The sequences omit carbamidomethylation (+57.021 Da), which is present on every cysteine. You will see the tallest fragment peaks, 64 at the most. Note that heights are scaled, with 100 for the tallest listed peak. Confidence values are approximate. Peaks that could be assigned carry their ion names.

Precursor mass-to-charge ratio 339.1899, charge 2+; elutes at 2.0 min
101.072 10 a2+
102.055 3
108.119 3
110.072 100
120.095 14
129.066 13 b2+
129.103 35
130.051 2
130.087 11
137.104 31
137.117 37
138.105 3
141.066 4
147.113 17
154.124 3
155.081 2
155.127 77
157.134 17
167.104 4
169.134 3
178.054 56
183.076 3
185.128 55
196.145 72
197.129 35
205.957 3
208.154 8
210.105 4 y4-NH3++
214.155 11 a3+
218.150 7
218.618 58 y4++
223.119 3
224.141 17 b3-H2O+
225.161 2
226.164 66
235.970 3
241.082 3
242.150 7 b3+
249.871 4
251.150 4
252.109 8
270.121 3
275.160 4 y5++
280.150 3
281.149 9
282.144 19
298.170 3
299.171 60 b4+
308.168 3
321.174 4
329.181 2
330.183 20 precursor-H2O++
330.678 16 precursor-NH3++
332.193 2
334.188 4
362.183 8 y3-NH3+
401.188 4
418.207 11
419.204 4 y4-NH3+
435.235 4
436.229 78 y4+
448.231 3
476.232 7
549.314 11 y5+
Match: GALGGFR
ID confidence: 0.65
Alternative assignments: none
Observed mass: 676.365 Da

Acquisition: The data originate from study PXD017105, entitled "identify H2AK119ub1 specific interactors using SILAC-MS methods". Species of origin: Homo sapiens. Recorded for this sample: strain: HEK293T; material: nuclear extract pull-down; extract: mononucleosome pull-down, in-gel digest; bait: H2AK119ub1 mononucleosome and unmodified H2A mononucleosome mixed. Protease for the digest: trypsin. Recorded with HCD fragmentation (instrument: Q Exactive).